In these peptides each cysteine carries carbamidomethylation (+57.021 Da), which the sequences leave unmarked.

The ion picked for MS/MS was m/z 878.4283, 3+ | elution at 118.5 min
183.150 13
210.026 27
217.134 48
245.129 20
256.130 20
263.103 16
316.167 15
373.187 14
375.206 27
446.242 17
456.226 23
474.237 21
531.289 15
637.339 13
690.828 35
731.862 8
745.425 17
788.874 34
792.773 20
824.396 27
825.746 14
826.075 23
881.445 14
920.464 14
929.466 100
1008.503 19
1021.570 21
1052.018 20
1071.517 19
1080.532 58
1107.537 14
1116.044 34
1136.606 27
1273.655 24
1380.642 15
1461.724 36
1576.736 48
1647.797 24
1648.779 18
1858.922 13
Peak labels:
  531.29 y4
  745.43 y6 +TL
  1021.57 y8 +YL
  1136.61 y9 +D
  1273.66 y10 +H
  637.34 y10^2
  1461.72 y12 +GM
  1576.74 y13 +N[+0.9840]
  788.87 y13^2
  1647.80 y14 +A
  824.40 y14^2
  929.47 y16^2 +PI
  1008.50 y18^2 +GT
  1052.02 y19^2 +S
  1080.53 y20^2 +G
  1116.04 y21^2 +A
  825.75 y23^3 +PF
  256.13 b3 +TGP
  474.24 b5 +FA
  920.46 y16-H2O^2
  1071.52 y20-H2O^2
  1107.54 y21-NH3^2
  456.23 b5-H2O
  446.24 a5
  217.13 internal PF-CO
  245.13 internal PF
  316.17 internal PFA
  373.19 internal GPFA
  826.08 y23^3 13C
Match: TGPFAGSGTPIAN[+0.9840]GMHDYLTLLNER [95%]
PTMs: deamidation on N13
Molecular formula: C115H177N31O38S
Theoretical neutral mass: 2632.2592 Da
Precursor error: +1.5 ppm
Matched intensity: 79%
Bonds covered: 15 of 24
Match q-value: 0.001
Neutral mass: 2632.263 Da
Order taken from the database: T1-G2, G8-T9, P10-I11, G14-M15, Y18-L19, T20-L21, L22-R25

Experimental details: Peptides were produced with trypsin as the protease. These spectra were measured on Q Exactive.